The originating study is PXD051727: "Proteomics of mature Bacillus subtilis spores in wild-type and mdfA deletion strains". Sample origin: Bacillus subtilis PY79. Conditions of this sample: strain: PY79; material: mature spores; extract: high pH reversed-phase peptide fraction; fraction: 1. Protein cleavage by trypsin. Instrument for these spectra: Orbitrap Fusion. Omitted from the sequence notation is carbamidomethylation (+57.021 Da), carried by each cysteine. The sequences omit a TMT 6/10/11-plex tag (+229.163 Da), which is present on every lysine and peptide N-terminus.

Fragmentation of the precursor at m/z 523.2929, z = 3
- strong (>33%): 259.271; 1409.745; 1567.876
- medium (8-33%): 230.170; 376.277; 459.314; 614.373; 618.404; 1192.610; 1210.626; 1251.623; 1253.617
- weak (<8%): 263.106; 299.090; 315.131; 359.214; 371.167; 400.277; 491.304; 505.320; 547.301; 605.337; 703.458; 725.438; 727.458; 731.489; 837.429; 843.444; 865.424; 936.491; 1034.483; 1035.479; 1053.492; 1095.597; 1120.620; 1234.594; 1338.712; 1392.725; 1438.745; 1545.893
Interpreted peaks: no assignments
Peptide matches: no peptide assigned
Observed mass: 1566.857 Da